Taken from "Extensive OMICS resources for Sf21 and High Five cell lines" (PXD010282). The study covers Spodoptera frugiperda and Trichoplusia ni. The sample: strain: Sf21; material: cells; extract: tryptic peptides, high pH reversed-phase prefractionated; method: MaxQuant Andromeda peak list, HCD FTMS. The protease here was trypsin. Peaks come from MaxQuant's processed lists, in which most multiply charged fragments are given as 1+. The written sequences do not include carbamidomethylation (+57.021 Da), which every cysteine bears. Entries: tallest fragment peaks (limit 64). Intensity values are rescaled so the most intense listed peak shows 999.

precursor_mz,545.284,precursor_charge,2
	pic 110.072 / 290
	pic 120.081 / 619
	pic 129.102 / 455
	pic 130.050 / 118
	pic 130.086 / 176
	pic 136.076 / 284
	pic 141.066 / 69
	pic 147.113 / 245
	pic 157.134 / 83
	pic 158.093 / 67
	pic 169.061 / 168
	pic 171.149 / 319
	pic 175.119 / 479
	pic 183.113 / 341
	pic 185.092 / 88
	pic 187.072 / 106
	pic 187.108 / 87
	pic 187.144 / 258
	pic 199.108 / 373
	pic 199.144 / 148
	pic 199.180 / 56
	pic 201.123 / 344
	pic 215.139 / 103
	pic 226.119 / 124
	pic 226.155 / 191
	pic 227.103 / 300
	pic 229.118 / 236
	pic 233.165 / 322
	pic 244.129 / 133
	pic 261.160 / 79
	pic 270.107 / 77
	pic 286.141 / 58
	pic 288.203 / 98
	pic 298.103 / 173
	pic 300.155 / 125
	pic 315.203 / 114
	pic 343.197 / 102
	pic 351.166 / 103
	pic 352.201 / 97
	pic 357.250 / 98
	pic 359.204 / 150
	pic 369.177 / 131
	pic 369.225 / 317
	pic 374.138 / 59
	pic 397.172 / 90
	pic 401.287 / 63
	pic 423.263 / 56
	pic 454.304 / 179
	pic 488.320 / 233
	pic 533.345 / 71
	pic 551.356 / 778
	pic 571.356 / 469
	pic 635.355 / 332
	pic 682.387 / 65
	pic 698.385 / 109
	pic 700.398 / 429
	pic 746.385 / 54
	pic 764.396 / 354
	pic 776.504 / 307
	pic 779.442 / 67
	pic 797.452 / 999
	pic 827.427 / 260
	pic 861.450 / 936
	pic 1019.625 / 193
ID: LDPEM[+15.9949]SLLR (99%)
Chemical formula: C46H80N12O16S
Theoretical neutral mass: 1088.5536 Da
Cleavages seen: 7 of 8
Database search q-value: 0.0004
Neutral mass: 1088.553 Da
Identified fragments: [(797.452, "y7-CH4SO"), (861.450, "y7"), (175.119, "y1"), (571.356, "y5-CH4SO"), (700.398, "y6-CH4SO"), (764.396, "y6"), (201.123, "a2"), (635.355, "y5"), (229.118, "b2"), (488.320, "y4"), (288.203, "y2"), (158.093, "y1-NH3"), (401.287, "y3"), (374.138, "internal PEM[+15.9949]"), (746.385, "y6-H2O")]